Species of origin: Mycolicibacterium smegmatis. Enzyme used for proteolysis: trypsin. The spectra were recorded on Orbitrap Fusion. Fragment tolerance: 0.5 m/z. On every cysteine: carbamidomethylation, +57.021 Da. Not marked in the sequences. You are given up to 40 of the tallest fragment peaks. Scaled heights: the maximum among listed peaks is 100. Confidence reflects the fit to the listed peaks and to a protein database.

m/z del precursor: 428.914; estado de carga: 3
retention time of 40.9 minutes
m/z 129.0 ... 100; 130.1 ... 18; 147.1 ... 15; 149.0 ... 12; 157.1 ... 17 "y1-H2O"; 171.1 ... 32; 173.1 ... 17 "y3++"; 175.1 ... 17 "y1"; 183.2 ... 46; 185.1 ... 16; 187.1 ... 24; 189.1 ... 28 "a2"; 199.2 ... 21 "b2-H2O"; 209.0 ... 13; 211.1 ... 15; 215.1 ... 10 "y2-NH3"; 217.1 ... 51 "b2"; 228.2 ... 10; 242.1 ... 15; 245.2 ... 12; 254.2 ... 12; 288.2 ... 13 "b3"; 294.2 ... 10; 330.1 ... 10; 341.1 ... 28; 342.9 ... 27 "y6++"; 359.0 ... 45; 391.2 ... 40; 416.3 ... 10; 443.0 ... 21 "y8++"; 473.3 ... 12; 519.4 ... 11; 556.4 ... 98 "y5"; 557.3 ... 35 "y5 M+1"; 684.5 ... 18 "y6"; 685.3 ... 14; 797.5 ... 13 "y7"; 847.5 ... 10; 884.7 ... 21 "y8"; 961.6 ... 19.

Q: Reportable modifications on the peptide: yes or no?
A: No, none.

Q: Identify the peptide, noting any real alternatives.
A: TDALSLKPNLGR [99%]

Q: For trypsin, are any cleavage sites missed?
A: There are none.

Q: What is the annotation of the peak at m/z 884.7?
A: Peak at m/z 884.7, assigned y8: the last 8 residues (SLKPNLGR), charge 1+.